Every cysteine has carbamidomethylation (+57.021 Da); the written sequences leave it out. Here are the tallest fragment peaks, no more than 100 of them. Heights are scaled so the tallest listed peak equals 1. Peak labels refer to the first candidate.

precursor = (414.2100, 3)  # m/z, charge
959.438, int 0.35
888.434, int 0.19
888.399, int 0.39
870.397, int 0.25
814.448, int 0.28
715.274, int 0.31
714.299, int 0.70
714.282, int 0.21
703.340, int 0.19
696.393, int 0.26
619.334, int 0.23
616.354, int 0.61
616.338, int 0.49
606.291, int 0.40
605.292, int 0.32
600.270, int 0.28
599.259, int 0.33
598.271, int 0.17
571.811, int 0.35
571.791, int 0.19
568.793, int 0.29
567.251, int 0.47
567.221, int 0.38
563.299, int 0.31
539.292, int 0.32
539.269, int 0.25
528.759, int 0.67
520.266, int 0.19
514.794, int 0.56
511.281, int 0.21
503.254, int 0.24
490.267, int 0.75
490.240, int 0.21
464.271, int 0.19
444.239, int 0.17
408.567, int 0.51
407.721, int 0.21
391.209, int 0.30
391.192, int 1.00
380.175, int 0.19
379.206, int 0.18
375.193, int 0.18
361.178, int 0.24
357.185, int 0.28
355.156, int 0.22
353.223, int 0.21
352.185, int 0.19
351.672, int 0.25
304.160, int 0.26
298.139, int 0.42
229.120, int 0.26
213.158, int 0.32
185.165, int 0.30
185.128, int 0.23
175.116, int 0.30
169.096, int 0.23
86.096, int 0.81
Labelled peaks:
y1+ +R 175.116
y2+ +E 304.160
y3+ +S 391.192
y4+ +V 490.267
y5+ +D 605.292
y6++ +P 351.672
y8+ +EG 888.399
y9+ +A 959.438
y10++ +P 528.759
b2+ +IA 185.128
b4+ +PA 353.223
b6+ +EG 539.292
y8-H2O+ 870.397
int. PAE 298.139
immonium L/I 86.096
Possible sequences:
1. IAPAEGPDVSER [near certain]
Modifications: none
Chemical formula: C52H85N15O20
Theoretical neutral mass: 1239.6095 Da
Mass error: -1.1 ppm
Intensity explained: 35%
Cleavages seen: 9 of 11
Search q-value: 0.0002
Protein match: Insulin-like growth factor 2 mRNA-binding protein 2 (IGF2BP2, Q9Y6M1)

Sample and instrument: Sample species: Homo sapiens. Sample details: material: induced pluripotent stem cells; strain: 32R1-P32. The proteins were cleaved with trypsin. Note that the instrument was TripleTOF 5600.